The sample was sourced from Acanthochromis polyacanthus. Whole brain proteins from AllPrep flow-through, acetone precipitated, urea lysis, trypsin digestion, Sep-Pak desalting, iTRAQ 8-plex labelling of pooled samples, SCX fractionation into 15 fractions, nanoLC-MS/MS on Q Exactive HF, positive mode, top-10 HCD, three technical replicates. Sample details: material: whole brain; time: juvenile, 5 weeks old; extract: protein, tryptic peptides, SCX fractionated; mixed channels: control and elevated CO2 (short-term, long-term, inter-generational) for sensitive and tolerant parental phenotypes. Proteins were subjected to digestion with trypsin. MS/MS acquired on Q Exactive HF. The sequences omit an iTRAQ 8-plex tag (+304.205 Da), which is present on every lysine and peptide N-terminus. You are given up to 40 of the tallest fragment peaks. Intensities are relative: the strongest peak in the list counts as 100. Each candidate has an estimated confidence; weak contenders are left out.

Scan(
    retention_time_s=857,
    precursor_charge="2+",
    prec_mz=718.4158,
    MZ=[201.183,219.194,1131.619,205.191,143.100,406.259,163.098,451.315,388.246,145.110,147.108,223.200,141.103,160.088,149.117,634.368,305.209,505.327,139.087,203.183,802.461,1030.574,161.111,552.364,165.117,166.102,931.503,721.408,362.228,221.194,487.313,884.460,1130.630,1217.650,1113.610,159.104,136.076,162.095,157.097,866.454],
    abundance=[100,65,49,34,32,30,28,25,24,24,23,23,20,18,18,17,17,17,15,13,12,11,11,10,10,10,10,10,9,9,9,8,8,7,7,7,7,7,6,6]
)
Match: TVESYTK, very strong
PTMs: only the fixed ones | Molecular formula: C50[13C]14H106N14[15N]2O20 | Theoretical neutral mass: 1434.8180 Da | From protein: Dolichyl-diphosphooligosaccharide--protein glycosyltransferase subunit 1 (A0A3Q1ECQ9) | Taxon: Acanthochromis polyacanthus | Order not shown by the fragments: none
Fragment annotation:
- 451.315: y_1
- 552.364: y_2
- 802.461: y_4
- 931.503: y_5
- 1030.574: y_6
- 406.259: b_1
- 505.327: b_2
- 634.368: b_3
- 721.408: b_4
- 884.460: b_5
- 487.313: b_2-H2O
- 866.454: b_5-H2O
- 136.076: immonium Y
- 305.209: intact tag